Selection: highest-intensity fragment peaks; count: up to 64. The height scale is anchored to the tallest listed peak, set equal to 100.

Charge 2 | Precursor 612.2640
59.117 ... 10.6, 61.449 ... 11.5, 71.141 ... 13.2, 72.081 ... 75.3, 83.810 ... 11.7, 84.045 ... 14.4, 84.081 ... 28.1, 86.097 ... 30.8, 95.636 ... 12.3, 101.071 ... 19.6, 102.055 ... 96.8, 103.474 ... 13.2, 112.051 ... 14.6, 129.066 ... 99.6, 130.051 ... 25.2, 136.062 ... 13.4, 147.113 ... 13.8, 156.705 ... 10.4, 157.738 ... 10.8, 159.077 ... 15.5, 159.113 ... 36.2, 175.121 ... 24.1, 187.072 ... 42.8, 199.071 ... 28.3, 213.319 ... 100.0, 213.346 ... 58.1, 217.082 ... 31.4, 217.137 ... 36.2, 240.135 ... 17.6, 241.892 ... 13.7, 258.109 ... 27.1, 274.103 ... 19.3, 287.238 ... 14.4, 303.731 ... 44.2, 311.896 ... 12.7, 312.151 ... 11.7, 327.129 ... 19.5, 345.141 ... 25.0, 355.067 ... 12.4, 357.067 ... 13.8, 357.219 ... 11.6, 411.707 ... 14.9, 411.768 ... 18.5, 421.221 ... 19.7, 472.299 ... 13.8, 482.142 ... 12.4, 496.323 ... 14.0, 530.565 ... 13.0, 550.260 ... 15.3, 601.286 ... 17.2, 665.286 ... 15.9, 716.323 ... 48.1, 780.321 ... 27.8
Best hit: AGESVDDEM(+15.99)VR 99%
Elemental formula: C47H78N14O22S | Error: -0.1 ppm | Cleavages seen: 8 of 10
What each peak is:
* 72.081 = immonium V
* 84.045 = immonium E-H2O
* 101.071 = a2
* 102.055 = immonium E
* 129.066 = b2
* 175.121 = y1
* 258.109 = b3
* 274.103 = int(GES)
* 327.129 = b4-H2O
* 345.141 = b4
* 421.221 = y3
* 550.260 = y4
* 665.286 = y5
* 716.323 = y6-CH4SO
* 780.321 = y6

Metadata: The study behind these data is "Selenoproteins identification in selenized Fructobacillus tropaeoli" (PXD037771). Source species: Fructobacillus tropaeoli. The sample: strain: CRL 2034; material: cell-free extract; medium: MRSf; time: 24 h growth; extract: size-exclusion chromatography selenium peak fraction, trypsin digest. Protein digestion was performed with trypsin. Mass spectrometer: Q Exactive HF. Fragmentation method: HCD.